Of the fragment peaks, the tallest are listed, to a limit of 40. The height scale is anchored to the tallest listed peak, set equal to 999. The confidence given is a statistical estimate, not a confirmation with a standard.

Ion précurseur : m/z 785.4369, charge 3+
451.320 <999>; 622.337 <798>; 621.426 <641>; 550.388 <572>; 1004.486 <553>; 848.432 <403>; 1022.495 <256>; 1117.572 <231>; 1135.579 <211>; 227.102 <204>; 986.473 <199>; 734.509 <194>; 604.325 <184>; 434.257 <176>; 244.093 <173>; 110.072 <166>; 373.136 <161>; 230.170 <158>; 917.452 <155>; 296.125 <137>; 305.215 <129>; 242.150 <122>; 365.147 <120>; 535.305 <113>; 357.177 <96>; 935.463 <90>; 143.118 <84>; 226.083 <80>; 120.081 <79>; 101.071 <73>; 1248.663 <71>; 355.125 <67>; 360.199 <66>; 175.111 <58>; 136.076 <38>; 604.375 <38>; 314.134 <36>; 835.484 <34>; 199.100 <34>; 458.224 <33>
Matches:
1. (+304.21)-ETSPESSLIQDEIAVK(+304.21) (99%)
Modifications: a TMTpro tag on the N-terminus and a TMTpro tag on K16 | Monoisotopic mass: 2353.2874 Da | Precursor error: +0.6 ppm | Matched intensity: 85% | Bond coverage: 12 of 15 | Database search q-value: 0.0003 | Source protein: Microtubule-associated protein 2 (MAP2, P11137) | Protein positions: 1153-1168 | Precursor neutral mass: 2353.289 Da | Residues the ladder does not order: P4-E5, Q10-E12
Peak annotations: y1 +K(+304.21) 451.320; y2 +V 550.388; y3 +A 621.426; y4 +I 734.509; b1 +(+304.21)-E 434.257; b2 +T 535.305; b3 +S 622.337; b5 +PE 848.432; b6 +S 935.463; b7 +S 1022.495; b8 +L 1135.579; b9 +I 1248.663; b3-H2O 604.325; b6-H2O 917.452; b7-H2O 1004.486; b8-H2O 1117.572; int. PE 227.102; int. IQ 242.150; int. QD 244.093; int. SPE-H2O 296.125; int. SPE 314.134; int. QDE-H2O 355.125; int. IQD 357.177; int. QDE 373.136; imm. Q 101.071; cleaved tag 305.215

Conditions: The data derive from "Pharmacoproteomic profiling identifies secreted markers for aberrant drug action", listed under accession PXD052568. Sample organism: Homo sapiens. Conditions of this sample: strain: HepaRG. The protease here was trypsin.